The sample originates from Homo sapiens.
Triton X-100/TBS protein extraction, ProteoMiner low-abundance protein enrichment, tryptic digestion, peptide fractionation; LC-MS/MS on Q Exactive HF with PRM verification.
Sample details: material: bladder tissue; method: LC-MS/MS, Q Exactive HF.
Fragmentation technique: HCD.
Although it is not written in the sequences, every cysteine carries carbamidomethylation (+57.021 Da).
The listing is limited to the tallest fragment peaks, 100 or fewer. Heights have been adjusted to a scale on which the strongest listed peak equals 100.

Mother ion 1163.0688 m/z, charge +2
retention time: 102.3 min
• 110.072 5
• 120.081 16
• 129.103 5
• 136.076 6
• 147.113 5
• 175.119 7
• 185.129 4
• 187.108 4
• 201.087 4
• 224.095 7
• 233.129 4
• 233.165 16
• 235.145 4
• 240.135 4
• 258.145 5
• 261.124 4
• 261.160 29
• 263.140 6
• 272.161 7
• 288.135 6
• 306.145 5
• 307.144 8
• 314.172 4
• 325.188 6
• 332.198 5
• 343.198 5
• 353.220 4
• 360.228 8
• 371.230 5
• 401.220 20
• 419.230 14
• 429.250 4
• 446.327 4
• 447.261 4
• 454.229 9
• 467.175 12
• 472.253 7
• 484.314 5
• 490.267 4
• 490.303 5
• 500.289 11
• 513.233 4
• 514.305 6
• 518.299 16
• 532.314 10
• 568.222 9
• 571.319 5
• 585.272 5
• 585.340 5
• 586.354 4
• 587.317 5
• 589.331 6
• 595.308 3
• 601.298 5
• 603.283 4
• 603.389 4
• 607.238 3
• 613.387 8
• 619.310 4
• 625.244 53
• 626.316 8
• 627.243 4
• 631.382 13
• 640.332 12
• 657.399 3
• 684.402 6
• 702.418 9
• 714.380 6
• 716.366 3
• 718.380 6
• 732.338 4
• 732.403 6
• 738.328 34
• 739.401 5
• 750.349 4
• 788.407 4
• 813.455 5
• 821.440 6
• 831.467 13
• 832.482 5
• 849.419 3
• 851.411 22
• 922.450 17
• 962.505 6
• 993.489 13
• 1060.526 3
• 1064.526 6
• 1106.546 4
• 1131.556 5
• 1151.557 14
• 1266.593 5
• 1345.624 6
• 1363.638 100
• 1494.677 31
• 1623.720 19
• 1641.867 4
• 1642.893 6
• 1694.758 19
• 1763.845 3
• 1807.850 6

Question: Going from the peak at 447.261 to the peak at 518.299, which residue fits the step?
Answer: Measured gap 71.038 versus residue mass 71.037: a match to alanine (A).

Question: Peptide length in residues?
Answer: It has 22 residues.

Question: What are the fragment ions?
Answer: y1 +K (147.113); y2 +C (307.144); y3 +C (467.175); y4 +T (568.222); y5 +G (625.244); y6 +L (738.328); y7 +L (851.411); y8 +A (922.450); y9 +A (993.489); y10 +A (1064.526); y11 +S (1151.557); y12 +D (1266.593); y13 +P (1363.638); y14 +M (1494.677); y15 +E (1623.720); y16 +A (1694.758); y17 +L (1807.850); b2 +FL (261.160); b3 +V (360.228); b4 +S (447.261); b5 +A (518.299); b6 +L (631.382); b7 +A (702.418); b8 +E (831.467); b9 +M (962.505); y1-18 (129.103); y5-18 (607.238); y13-18 (1345.624); b4-18 (429.250); b5-18 (500.289); b8-18 (813.455); a2 (233.165); a5 (490.303); a6 (603.389); AL internal (185.129); VS internal (187.108); AE internal (201.087); VSA-18 internal (240.135); VSA internal (258.145); SAL internal (272.161); LAE internal (314.172); SALA internal (343.198); LVSA internal (371.230); PDSAAA internal (513.233); imm(F) (120.081)

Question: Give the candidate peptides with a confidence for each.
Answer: FLVSALAEMPDSAAALLGTCCK
Certainty: near certain
Not ruled out: none close

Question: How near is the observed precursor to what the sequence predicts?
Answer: From the calculated m/z, 1163.0680, an error of +0.7 ppm follows.

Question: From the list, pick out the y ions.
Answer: y1, y2, y3, y4, y5, y6, y7, y8, y9, y10, y11, y12, y13, y14, y15, y16 and y17.

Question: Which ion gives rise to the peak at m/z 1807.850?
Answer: You are looking at y17 at m/z 1807.850, which corresponds to the last 17 residues (LAEMPDSAAALLGTCCK), charge 1+.

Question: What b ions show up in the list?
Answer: b2, b3, b4, b5, b6, b7, b8 and b9.